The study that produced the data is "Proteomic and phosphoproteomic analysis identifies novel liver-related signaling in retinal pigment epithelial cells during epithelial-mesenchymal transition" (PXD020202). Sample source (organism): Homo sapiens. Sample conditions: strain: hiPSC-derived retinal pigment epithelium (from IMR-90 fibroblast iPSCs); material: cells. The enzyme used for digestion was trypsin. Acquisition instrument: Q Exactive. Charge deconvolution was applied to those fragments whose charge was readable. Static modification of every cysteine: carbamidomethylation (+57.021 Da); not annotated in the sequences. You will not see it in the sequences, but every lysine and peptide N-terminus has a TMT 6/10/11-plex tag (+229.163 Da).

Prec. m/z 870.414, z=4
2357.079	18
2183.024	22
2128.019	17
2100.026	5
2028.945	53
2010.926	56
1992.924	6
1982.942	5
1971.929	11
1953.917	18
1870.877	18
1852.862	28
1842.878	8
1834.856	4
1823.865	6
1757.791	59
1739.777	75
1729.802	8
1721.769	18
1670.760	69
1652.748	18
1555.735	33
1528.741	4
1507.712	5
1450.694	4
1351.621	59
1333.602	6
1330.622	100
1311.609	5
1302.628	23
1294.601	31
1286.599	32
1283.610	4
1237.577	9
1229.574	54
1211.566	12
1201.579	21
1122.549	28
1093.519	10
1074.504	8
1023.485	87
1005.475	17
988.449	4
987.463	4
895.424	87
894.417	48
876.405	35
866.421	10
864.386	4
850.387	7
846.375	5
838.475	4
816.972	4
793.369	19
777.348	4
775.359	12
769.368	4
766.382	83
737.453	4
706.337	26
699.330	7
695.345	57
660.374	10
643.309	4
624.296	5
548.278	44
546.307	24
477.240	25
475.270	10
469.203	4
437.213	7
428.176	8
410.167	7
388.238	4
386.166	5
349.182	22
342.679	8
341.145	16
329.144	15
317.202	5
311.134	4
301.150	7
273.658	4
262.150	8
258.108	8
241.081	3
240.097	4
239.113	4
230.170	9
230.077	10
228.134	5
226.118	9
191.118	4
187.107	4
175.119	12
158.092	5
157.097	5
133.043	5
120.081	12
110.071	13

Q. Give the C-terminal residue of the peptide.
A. R = arginine.

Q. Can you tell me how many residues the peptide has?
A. 32 amino acid residues.

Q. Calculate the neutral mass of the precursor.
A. By the relation M = (m/z − 1.00728) × 4, M is 3477.627 Da.

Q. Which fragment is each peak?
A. 175.119 y1 +R, 262.150 y2 +S, 349.182 y3 +S, 477.240 y4 +Q, 548.278 y5 +A, 695.345 y6 +F, 766.382 y7 +A, 895.424 y8 +E, 1023.485 y9 +Q, 1122.549 y10 +V, 1237.577 y11 +D, 1294.601 y12 +G, 1351.621 y13 +G, 1450.694 y14 +V, 1507.712 y15 +G, 317.202 b1 +S, 388.238 b2 +A, 475.270 b3 +S, 546.307 b4 +A, 706.337 b5 +C, 793.369 b6 +S, 894.417 b7 +T, 1229.574 b10 +PTH, 1330.622 b11 +T, 1555.735 b13 +PQ, 1670.760 b14 +D, 1757.791 b15 +S, 1870.877 b16 +L, 1971.929 b17 +T, 2028.945 b18 +G, 2128.019 b19 +V, 2357.079 b22 +GGD, 1652.748 b31²⁺, 158.092 y1-NH3, 1005.475 y9-H2O, 1333.602 y13-H2O, 775.359 b6-H2O, 876.405 b7-H2O, 1074.504 b9-H2O, 1211.566 b10-H2O, 769.368 b13-H2O²⁺, 1739.777 b15-H2O, 1852.862 b16-H2O, 1953.917 b17-H2O, 2010.926 b18-H2O, 1283.610 b24-H2O²⁺, 866.421 a7, 1201.579 a10, 1302.628 a11, 1729.802 a15, 1842.878 a16, 2100.026 a19, 157.097 int GV, 226.118 int PQ, 228.134 int VQ, 230.077 int GGD, 239.113 int TH, 240.097 int QE-H2O, 258.108 int QE, 311.134 int QEA-H2O, 329.144 int QEA, 341.145 int PQD, 428.176 int PQDS, 437.213 int TPTH, 110.071 imm(H), 120.081 imm(F), 133.043 imm(C(cam)), 230.170 cleaved tag

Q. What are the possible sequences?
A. SASACSTPTHTPQDSLTGVGGDVQEAFAQSSR (prob. 99%)

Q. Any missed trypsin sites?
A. Zero.

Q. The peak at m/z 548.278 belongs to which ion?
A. m/z 548.278: y5, the last 5 residues (AQSSR), charge 1+.

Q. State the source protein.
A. Dystrobrevin alpha (DTNA, Q9Y4J8), residues 579 to 610.